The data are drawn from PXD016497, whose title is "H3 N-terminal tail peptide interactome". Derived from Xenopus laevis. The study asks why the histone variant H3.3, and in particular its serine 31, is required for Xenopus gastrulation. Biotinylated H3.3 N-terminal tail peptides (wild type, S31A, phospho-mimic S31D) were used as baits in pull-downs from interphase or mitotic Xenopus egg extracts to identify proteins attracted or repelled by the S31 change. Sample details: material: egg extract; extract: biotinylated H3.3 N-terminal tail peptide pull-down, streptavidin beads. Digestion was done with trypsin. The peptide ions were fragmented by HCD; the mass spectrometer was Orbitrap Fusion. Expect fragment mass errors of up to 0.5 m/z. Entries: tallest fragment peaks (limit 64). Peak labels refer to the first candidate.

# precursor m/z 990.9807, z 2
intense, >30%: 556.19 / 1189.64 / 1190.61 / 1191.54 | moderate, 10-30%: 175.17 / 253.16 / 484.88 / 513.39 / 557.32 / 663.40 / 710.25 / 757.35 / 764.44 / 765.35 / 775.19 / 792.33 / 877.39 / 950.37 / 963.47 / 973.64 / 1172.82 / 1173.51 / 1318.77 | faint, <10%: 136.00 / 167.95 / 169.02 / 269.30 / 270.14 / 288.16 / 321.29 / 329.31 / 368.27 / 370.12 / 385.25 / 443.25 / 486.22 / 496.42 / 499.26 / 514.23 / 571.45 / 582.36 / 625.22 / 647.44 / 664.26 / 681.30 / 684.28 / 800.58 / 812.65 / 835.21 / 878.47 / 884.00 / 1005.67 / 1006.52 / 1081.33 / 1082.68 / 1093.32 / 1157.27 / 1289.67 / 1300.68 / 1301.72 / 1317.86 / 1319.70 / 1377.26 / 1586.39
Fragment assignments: 175.17: y1, 253.16: b2-NH3, 288.16: y2, 368.27: b3-NH3, 385.25: b3, 496.42: b5-NH3, 513.39: b5, 514.23: b5 isotope, 663.40: y5, 664.26: b6, 764.44: y6, 775.19: b7-NH3, 792.33: b7, 877.39: y7, 1005.67: y8, 1189.64: y10, 1301.72: b12-NH3, 1317.86: y11, 1318.77: b12, 1319.70: b12 isotope
Top hit: LRDGAC(triox)QPSQITNNFLR (prob. 90%)
Mods: trioxidation on C6
Precursor error: -0.7 ppm
Matched intensity: 39%
Bonds covered: 10 of 16
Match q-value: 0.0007